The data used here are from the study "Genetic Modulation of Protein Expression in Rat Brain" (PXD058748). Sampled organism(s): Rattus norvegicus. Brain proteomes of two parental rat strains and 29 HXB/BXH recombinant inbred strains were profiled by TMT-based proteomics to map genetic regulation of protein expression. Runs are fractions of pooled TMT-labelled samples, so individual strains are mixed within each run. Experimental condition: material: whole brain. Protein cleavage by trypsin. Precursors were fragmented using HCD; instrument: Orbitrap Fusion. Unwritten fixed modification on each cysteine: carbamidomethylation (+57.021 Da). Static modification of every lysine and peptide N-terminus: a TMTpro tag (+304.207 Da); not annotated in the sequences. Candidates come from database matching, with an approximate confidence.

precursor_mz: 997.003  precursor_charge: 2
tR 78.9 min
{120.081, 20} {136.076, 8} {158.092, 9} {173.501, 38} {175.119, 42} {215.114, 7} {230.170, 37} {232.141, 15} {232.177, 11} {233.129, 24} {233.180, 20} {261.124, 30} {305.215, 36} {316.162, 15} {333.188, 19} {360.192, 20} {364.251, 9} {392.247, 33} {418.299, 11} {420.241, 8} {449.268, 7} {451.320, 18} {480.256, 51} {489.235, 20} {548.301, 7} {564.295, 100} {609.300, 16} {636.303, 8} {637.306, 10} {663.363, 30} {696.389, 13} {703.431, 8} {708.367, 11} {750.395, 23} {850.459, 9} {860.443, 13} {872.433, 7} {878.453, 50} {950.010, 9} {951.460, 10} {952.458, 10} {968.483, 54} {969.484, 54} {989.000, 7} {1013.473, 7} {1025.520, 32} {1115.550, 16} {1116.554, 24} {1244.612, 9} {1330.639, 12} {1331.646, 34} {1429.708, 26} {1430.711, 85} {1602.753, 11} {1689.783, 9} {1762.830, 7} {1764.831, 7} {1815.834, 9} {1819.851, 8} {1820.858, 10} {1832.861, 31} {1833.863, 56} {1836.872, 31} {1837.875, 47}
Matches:
#1 SGDVSQFPYVEFTGR (0.99)
Intensity explained: 59%
Protein: Transmembrane protein 106B (Tmem106b, Q6AYA5)
Location: 43-57
Species: Rattus norvegicus
Residues the ladder does not order: P8-Y9
Peak assignments: 564.295 [b3]; 969.484 [y8 iso1]; 968.483 [y8]; 480.256 [y4]; 878.453 [b6]; 175.119 [y1]; 305.215 [whole tag]; 392.247 [b1]; 1025.520 [b7]; 261.124 [PY internal]; 663.363 [b4]; 1429.708 [y12]; 233.129 [PY-CO internal]; 750.395 [b5]; 120.081 [immonium F]; 360.192 [PYV internal]; 489.235 [PYVE internal]; 333.188 [y3]; 609.300 [y5]; 1115.550 [y9]; 316.162 [y3-NH3]; 232.141 [y2]; 860.443 [b6-H2O]; 1330.639 [y11]; 708.367 [y6]; 952.458 [y8-NH3 iso1]; 951.460 [y8-NH3]; 364.251 [a1]; 158.092 [y1-NH3]; 850.459 [a6]; 636.303 [PYVEF internal]; 136.076 [immonium Y]; 449.268 [b2]; 215.114 [y2-NH3]